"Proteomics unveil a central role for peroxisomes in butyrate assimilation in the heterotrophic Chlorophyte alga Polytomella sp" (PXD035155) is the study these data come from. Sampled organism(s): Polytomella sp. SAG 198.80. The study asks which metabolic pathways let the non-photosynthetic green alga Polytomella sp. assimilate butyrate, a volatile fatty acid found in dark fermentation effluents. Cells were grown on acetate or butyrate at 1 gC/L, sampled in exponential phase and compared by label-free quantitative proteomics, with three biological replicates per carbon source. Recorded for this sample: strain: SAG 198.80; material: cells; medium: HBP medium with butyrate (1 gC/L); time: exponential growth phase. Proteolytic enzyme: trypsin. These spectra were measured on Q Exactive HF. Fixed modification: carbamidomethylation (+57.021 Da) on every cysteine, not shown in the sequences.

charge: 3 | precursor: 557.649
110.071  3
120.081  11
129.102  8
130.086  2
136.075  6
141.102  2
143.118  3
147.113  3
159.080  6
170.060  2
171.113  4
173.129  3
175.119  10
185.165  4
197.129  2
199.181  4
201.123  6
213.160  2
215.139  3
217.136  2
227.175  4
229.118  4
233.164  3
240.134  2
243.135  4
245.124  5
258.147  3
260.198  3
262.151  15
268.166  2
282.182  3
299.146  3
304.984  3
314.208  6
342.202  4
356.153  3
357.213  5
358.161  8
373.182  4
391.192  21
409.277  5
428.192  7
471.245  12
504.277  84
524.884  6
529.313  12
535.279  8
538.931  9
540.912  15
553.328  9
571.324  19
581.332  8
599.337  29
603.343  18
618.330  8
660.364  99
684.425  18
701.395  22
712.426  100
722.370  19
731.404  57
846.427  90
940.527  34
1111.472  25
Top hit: KLDLELIDAGVLESR, probability 99%
Chemical formula: C73H127N19O25; Bonds covered: 11 of 14; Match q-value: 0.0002
Explained peaks: y1 at 175.119 | internal VL-28 at 185.165 | internal LI-28 at 199.181 | internal LD-28 at 201.123 | internal VL at 213.160 | internal LE-28 at 215.139 | internal LI at 227.175 | internal LD at 229.118 | internal LE at 243.135 | y2-17 at 245.124 | y2 at 262.151 | internal LDL at 342.202 | b3 at 357.213 | internal DLE at 358.161 | y3-18 at 373.182 | y3 at 391.192 | internal LDLE at 471.245 | y4 at 504.277 | b5-18 at 581.332 | b5 at 599.337 | y5 at 603.343 | y6 at 660.364 | a6 at 684.425 | b6 at 712.426 | y7 at 731.404 | y8 at 846.427 | b8 at 940.527